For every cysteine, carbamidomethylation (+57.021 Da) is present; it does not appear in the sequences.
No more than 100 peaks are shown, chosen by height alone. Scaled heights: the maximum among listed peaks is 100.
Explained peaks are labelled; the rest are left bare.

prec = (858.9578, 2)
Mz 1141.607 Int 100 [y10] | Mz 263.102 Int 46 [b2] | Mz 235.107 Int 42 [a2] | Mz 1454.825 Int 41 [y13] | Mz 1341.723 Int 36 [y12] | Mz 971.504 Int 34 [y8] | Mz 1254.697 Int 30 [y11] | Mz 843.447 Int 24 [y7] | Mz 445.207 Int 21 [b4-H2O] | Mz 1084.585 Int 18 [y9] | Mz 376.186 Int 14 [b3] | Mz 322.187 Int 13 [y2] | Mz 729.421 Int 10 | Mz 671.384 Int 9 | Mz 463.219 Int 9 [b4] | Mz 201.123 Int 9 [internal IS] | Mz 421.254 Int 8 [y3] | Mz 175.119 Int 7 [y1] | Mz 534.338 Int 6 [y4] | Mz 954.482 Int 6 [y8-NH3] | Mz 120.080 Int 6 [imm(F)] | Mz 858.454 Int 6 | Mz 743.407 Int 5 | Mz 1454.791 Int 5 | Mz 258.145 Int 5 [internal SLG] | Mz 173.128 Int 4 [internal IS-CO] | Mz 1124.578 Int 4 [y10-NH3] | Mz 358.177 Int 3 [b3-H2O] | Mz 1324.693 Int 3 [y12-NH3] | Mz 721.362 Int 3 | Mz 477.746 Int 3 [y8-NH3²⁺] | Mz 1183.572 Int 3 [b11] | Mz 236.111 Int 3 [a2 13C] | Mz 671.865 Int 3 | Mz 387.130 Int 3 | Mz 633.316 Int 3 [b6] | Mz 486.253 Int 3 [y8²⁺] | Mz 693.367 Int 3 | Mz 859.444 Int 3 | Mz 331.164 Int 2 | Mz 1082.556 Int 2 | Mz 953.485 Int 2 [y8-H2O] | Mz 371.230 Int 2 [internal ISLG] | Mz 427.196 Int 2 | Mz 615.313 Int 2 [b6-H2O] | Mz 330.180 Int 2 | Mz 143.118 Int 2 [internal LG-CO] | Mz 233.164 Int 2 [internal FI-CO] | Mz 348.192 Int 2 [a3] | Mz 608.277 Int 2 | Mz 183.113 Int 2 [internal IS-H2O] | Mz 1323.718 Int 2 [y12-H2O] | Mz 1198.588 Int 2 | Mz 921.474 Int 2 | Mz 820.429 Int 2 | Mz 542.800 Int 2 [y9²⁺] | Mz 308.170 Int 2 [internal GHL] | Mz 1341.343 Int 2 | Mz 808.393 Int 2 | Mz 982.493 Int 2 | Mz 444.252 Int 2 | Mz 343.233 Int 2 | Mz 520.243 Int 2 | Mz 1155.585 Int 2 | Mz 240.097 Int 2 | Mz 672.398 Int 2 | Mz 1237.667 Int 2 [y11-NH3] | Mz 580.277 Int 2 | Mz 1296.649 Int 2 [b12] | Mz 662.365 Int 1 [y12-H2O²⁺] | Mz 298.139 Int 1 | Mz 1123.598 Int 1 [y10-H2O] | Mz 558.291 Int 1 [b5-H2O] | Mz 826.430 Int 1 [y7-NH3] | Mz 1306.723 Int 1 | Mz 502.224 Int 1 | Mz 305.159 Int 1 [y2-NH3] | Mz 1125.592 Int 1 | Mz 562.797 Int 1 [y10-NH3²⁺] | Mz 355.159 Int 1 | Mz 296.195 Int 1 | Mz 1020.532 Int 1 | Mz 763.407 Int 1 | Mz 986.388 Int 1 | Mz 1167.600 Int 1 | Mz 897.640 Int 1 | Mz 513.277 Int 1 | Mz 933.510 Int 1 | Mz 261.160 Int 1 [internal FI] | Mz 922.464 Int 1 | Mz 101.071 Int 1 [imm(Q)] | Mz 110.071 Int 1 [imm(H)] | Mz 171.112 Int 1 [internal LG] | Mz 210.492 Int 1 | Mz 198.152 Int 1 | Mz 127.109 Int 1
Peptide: DFISLGLQDGHLVFR
Confidence in the match: 99%
PTMs: none; Monoisotopic mass: 1715.8995 Da; Intensity explained: 84%; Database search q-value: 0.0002; Precursor neutral mass: 1715.901 Da; Order not fixed by the main ion series: D1-F2, D9-H11

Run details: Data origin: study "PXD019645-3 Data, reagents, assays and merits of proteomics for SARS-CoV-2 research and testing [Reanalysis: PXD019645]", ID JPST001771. The sample: material: cells. Proteolysis: trypsin. The instrument used was Orbitrap Fusion Lumos.